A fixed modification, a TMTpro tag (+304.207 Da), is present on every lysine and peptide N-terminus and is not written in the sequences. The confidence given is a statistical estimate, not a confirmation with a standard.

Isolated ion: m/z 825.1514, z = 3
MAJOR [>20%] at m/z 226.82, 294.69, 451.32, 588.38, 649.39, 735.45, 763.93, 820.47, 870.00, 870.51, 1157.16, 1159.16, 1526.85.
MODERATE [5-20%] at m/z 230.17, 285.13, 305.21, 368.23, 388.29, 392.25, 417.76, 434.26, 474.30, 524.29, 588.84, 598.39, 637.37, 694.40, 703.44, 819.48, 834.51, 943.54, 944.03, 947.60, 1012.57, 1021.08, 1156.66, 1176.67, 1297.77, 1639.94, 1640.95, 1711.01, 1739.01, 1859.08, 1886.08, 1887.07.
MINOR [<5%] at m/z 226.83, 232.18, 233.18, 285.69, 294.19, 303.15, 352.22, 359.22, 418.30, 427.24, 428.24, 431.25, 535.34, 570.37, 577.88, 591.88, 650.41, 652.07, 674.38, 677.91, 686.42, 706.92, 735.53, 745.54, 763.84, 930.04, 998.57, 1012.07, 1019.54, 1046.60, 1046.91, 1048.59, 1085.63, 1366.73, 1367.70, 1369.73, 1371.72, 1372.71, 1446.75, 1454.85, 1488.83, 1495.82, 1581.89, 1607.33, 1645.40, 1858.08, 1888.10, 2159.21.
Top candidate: EIRPVVALDGGDIVFHK (0.99)
Modifications: only the fixed ones
Theoretical neutral mass: 2472.4350 Da
Precursor mass error: -1.1 ppm
Share of listed intensity explained: 64%
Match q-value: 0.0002
Protein match: NifU related protein (Bd2341, Q6MKP7)
Position in protein: 125-141
Taxon: Bdellovibrio bacteriovorus
Neutral mass: 2472.432 Da
Stretches of unproven order: I2-R3, P4-A7, G11-D12
What each peak is:
int FH	285.13
y2++	294.69
whole tag	305.21
b3++	352.22
y3++	368.23
y4++	417.76
b1	434.26
y1	451.32
y5++	474.30
b7++	535.34
y2-H2O	570.37
y2	588.38
y8++	588.84
b8++	591.88
b9++	649.39
b10++	677.91
b3-NH3	686.42
b3	703.44
y3	735.45
b12++	763.93
p-NH3+++	819.48
b13++	820.47
y4	834.51
b14++	870.00
b14++ isotope	870.51
b15++	943.54
y5	947.60
b16++	1012.07
y8	1176.67
b9	1297.77
b12	1526.85
b13	1639.94
b13 isotope	1640.95
a14	1711.01
b14	1739.01
a15	1858.08
a15 isotope	1859.08
b15	1886.08

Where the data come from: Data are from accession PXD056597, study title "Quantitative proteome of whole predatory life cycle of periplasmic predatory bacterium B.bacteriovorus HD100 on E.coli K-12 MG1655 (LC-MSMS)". The origin of the sample is Bdellovibrio bacteriovorus HD100. The proteins had been digested by trypsin. Instrument of acquisition: Orbitrap Fusion Lumos.